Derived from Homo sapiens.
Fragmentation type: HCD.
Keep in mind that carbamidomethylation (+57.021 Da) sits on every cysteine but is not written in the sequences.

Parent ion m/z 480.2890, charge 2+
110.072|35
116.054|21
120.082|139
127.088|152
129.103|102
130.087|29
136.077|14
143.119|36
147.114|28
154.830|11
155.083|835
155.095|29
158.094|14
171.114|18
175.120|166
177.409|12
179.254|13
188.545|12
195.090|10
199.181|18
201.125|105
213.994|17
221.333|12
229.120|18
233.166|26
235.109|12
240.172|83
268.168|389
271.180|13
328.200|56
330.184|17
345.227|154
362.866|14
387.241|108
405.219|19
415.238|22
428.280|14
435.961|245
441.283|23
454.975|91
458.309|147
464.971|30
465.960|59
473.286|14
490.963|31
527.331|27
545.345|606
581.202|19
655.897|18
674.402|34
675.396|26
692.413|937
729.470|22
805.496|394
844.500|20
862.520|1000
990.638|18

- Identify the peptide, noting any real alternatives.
  1) PGLFSLGLR | confident, 99%

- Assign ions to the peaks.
  120.08 -> immonium F; 127.09 -> a2+; 143.12 -> GL-CO internal; 155.08 -> b2+; 158.09 -> y1-NH3+; 171.11 -> GL internal; 175.12 -> y1+; 201.13 -> SL internal; 235.11 -> FS internal; 240.17 -> a3+; 268.17 -> b3+; 271.18 -> y2-NH3+; 328.20 -> y3-NH3+; 345.23 -> y3+; 387.24 -> a4+; 405.22 -> GLFS internal; 415.24 -> b4+; 441.28 -> y4-NH3+; 458.31 -> y4+; 527.33 -> y5-H2O+; 545.35 -> y5+; 674.40 -> y6-H2O+; 692.41 -> y6+; 805.50 -> y7+; 862.52 -> y8+